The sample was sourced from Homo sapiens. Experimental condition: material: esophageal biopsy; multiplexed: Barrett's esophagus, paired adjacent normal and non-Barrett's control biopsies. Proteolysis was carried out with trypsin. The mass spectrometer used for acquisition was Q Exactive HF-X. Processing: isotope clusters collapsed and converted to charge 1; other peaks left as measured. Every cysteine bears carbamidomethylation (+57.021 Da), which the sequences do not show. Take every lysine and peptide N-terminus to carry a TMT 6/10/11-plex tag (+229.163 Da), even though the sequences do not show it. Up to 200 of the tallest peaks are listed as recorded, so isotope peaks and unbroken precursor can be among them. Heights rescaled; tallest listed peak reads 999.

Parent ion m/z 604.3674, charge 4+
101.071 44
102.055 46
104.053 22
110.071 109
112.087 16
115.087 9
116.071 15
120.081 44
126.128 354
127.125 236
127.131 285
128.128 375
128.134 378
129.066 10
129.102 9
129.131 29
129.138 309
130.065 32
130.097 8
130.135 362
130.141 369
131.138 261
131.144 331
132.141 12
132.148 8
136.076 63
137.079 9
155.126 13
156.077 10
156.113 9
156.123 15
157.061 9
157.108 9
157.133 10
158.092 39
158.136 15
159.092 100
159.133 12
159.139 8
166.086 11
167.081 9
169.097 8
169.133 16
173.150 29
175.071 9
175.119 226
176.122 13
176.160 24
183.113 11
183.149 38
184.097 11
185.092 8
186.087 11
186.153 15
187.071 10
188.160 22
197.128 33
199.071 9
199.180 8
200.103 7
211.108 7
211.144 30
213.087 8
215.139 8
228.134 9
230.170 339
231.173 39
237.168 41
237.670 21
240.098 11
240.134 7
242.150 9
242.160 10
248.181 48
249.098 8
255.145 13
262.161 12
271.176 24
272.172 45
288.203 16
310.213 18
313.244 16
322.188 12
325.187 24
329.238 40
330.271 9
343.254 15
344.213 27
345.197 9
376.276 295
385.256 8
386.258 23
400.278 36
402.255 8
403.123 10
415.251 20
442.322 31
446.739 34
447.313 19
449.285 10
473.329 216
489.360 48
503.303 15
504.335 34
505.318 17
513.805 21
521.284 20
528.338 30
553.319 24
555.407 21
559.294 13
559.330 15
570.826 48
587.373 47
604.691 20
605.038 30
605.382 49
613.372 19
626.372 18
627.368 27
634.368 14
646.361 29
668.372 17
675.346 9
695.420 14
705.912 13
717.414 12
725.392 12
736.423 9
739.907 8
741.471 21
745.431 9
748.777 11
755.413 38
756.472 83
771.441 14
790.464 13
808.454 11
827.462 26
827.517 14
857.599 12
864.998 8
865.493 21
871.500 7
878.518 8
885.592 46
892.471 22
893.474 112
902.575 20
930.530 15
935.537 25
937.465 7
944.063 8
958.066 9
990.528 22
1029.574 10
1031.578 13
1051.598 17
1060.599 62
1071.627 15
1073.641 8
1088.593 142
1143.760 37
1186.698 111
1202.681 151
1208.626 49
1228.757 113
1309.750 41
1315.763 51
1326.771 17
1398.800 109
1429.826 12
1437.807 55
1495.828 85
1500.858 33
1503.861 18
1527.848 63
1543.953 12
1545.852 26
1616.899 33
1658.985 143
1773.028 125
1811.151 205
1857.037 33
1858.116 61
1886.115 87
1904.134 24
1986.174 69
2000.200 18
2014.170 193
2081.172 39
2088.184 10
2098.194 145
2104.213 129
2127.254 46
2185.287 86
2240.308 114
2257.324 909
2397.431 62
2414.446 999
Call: NALKWDKDNLQILR, 0.99
Modifications: only the fixed ones
Chemical formula: C101[13C]12H187N26[15N]3O28
Share of listed intensity explained: 53%
Cleavages seen: 12 of 13
Annotated peaks: 2414.45 p, 128.13 tag reporter, 128.13 tag reporter, 130.14 tag reporter, 130.14 tag reporter, 126.13 tag reporter, 230.17 cleaved tag, 131.14 tag reporter, 129.14 tag reporter, 127.13 tag reporter, 131.14 tag reporter, 127.13 tag reporter, 175.12 y1, 2014.17 b11, 1658.99 b8, 1773.03 b9, 1228.76 y8, 1186.70 b6, 159.09 W immonium, 1886.12 b10, 756.47 y6, 1986.17 a11, 1858.12 a10, 885.59 b4, 2127.25 b12, 101.07 Q immonium, 158.09 y1-17, 231.17 cleaved tag+i, 528.34 b3, 129.13 tag reporter, 344.21 b1, 271.18 y2-17, 415.25 b2, 2000.20 y12, 288.20 y2, 112.09 R-17 immonium, 176.12 y1+i, 857.60 a4, 1543.95 b7, 132.14 tag reporter+i, 157.11 y1-18, 944.06 y11^2, 132.15 tag reporter+i, 871.50 y7